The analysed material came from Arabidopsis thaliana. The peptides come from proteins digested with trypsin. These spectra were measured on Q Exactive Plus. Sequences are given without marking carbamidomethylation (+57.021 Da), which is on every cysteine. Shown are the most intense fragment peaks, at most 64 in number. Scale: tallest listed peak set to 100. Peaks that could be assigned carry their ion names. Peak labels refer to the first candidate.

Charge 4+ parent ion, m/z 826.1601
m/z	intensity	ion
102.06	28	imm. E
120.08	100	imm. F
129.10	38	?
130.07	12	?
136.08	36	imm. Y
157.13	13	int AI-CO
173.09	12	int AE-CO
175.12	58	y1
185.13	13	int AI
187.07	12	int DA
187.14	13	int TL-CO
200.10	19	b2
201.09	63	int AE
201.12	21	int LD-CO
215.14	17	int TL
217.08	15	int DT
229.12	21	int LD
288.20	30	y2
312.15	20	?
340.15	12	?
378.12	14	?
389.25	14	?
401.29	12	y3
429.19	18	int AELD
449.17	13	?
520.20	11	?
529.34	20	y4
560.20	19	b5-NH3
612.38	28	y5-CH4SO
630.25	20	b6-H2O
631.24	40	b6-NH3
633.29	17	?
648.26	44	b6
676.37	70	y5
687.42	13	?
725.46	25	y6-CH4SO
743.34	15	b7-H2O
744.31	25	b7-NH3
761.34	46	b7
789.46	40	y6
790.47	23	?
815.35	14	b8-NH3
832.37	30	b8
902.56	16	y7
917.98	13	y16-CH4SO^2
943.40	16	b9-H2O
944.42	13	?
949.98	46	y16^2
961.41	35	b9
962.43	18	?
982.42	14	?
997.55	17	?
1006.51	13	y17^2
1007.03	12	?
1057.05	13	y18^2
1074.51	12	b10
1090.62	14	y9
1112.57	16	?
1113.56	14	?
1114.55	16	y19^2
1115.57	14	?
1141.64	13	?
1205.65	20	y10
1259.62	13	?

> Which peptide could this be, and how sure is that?
QAFDDAIAELDTLGEESYKDSTLIM[+15.9949]QLLR [high]

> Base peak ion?
The peak at m/z 120.08 is assigned to imm. F, which represents the immonium ion of phenylalanine.

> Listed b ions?
b2, b6, b7, b8, b9 and b10.

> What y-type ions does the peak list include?
y1, y2, y3, y4, y5, y6, y7, y9, y10, y16, y17, y18 and y19.

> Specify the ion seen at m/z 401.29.
The peak at m/z 401.29 is the ion y3, which here means the last 3 residues (LLR), charge 1+.